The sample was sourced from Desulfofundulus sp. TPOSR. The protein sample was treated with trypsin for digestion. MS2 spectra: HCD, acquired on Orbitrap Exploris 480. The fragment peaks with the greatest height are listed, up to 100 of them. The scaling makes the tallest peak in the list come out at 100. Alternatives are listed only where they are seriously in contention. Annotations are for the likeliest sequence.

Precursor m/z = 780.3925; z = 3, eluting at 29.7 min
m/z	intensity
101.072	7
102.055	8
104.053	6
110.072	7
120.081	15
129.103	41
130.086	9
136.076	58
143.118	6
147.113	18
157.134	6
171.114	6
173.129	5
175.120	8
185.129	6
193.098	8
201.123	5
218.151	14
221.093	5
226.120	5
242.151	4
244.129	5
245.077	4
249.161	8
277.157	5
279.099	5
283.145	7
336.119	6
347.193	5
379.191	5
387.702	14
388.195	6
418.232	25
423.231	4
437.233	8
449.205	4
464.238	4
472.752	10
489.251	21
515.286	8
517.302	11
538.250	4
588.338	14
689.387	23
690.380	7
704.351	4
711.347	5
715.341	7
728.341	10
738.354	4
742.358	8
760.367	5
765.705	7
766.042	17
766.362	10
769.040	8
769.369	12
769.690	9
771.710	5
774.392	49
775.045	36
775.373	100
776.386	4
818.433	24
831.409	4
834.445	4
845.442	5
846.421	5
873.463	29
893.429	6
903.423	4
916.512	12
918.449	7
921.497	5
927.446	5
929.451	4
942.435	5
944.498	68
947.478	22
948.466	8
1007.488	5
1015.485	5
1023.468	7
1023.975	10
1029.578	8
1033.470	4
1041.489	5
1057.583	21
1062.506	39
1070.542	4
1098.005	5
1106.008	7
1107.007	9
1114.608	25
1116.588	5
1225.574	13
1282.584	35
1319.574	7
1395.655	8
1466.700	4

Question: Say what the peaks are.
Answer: Imm-E 102.055, Imm-F 120.081, y1-H2O 129.103, y1-NH3 130.086, Imm-Y 136.076, internal-VA-CO 143.118, y1 147.113, internal-AL-CO 157.134, internal-VA 171.114, internal-AL 185.129, internal-GY-CO 193.098, y2-NH3 201.123, y2 218.151, internal-GY 221.093, internal-ALG 242.151, internal-DE 245.077, internal-YD 279.099, internal-GYD 336.119, y3 347.193, b6-NH3^2 379.191, b6^2 387.702, y4 418.232, b7^2 437.233, internal-LGYD 449.205, b8-NH3^2 464.238, b8^2 472.752, y5 517.302, y6 588.338, y7 689.387, b6 774.392, y8 818.433, b7 873.463, b16-NH3^2 903.423, y9-H2O 929.451, b8 944.498, y9 947.478, b9 1057.583, y10 1062.506, b10 1114.608, y11 1225.574, y12 1282.584, y13 1395.655, y14 1466.700

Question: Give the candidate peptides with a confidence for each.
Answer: IRNFNEVALGYDEETAVAEAK
Probability: 99%
Lower-ranked matches: n/a

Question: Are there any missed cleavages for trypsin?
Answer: Count: 1. Location: after R2.

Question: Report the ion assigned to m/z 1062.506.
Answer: The ion at m/z 1062.506 is y10, corresponding to the last 10 residues (DEETAVAEAK), charge 1+.

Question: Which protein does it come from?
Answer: Glutamate synthase (NADPH/NADH) small chain (SAMN02745219_02206, A0A1M6I5E3, Desulfofundulus thermosubterraneus), residues 23 to 43.

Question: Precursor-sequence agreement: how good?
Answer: From the calculated m/z, 780.3886, an error of +4.9 ppm follows.